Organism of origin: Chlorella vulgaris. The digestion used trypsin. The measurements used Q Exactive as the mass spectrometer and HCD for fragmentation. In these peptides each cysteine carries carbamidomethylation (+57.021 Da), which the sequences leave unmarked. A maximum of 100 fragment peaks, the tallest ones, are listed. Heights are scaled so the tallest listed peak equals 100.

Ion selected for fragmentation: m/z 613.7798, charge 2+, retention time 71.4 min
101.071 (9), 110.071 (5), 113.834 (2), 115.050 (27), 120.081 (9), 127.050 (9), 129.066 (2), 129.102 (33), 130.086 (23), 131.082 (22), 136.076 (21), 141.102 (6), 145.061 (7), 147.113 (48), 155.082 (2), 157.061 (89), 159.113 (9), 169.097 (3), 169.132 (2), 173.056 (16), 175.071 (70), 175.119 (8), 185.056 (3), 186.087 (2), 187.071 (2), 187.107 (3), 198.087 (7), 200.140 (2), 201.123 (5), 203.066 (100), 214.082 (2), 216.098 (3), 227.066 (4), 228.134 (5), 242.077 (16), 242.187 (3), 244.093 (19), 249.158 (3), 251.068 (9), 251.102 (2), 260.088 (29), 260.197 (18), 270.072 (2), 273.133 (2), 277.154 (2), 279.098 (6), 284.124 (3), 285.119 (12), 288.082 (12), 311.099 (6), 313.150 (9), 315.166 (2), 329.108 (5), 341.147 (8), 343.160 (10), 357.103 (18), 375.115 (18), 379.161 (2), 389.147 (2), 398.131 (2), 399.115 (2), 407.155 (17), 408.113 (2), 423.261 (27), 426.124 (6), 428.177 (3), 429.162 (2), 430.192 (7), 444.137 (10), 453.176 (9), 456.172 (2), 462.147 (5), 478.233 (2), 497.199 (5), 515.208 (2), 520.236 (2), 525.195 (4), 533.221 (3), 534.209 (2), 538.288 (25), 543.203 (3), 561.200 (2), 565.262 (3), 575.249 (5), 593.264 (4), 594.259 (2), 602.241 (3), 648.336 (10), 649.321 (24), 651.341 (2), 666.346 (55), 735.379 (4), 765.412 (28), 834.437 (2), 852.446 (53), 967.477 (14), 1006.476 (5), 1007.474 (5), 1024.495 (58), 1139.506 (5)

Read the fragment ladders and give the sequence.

For precursor m/z 613.7798 and charge 2+: neutral mass 1225.545 Da.

In the y series, reading runs from the C-terminus and begins at water plus a proton (19.018):
y1 147.113: +128.095 = K
y2 260.197: +113.084 = L/I
y3 423.261: +163.064 = Y
y4 538.288: +115.027 = D
y5 666.346: +128.058 = Q
y6 765.412: +99.066 = V
y7 852.446: +87.034 = S
y8 967.477: +115.031 = D
y9 1024.495: +57.018 = G
Final y -> MH+: 202.06 = a gap, perhaps D + S

b ladder, starting at 1.007 for a proton, read from the N-terminus:
b2 203.066: +202.059 = a gap, perhaps A + M, or D + S
b3 260.088: +57.022 = G
b4 375.115: +115.027 = D
b5 462.147: +87.032 = S

From these steps alone: <202.059>GDSVQDYLK. L = Leu or Ile.

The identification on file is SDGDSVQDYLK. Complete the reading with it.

The gap of 202.059 is SD, calculated 202.059.
Whole peptide: calculated 1225.546 Da, measured 1225.545.

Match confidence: very strong, 99%
What each peak is:
m/z 203.066: b2
m/z 175.071: a2
m/z 1024.495: y9
m/z 666.346: y5
m/z 852.446: y7
m/z 147.113: y1
m/z 129.102: y1-H2O
m/z 260.088: b3
m/z 765.412: y6
m/z 423.261: y3
m/z 538.288: y4
m/z 649.321: y5-NH3
m/z 130.086: y1-NH3
m/z 136.076: immonium Y
m/z 244.093: int QD
m/z 260.197: y2
m/z 357.103: b4-H2O
m/z 375.115: b4
m/z 407.155: int QDY
m/z 173.056: int DG
m/z 242.077: b3-H2O
m/z 967.477: y8
m/z 288.082: int DGD
m/z 444.137: b5-H2O
m/z 648.336: y5-H2O
m/z 343.160: int VQD
m/z 159.113: int SV-CO
m/z 101.071: immonium Q
m/z 145.061: int DG-CO
m/z 430.192: int DSVQ
m/z 279.098: int DY
m/z 228.134: int VQ
m/z 462.147: b5
m/z 1007.474: y9-NH3
m/z 1006.476: y9-H2O
m/z 216.098: int QD-CO
m/z 543.203: b6-H2O
m/z 169.097: int SV-H2O
m/z 187.107: int SV
m/z 185.056: b2-H2O
m/z 249.158: int YL-CO
m/z 242.187: y2-H2O
m/z 200.140: int VQ-CO
m/z 251.102: int DY-CO
m/z 520.236: int QDYL
m/z 315.166: int SVQ
m/z 277.154: int YL
m/z 834.437: y7-H2O